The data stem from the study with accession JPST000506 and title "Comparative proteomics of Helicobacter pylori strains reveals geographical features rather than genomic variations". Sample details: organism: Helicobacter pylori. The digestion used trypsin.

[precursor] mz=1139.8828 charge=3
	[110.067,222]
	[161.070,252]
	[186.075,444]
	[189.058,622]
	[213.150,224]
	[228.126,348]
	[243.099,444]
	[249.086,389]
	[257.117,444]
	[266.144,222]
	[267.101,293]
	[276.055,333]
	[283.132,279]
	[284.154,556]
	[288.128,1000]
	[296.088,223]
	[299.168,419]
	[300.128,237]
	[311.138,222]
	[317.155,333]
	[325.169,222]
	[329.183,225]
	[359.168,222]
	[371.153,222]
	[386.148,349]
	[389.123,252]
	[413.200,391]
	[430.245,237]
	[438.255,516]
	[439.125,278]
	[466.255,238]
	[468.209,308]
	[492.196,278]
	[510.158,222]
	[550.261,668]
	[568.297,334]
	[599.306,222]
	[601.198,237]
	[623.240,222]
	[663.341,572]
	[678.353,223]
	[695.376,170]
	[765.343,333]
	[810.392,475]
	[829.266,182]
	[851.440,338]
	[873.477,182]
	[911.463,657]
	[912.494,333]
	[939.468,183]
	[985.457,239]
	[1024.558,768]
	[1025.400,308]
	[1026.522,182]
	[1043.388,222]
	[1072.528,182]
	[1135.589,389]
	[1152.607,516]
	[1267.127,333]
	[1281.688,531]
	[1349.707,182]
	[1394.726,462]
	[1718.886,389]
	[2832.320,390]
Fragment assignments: 1024.56 (y8), 550.26 (y4), 911.46 (y7), 663.34 (y5), 1152.61 (y9), 1394.73 (y11), 2832.32 (y23), 1135.59 (y9-NH3), 1718.89 (y14), 851.44 (y14-NH3^2+), 568.30 (b6-H2O), 1267.13 (y20^2+), 161.07 (a2)
Top hit: GMVLGQALDC(cam)YFENTPLNLEQLTFLHEHK
Assignment confidence: low, 60%
Measured neutral mass: 3416.627 Da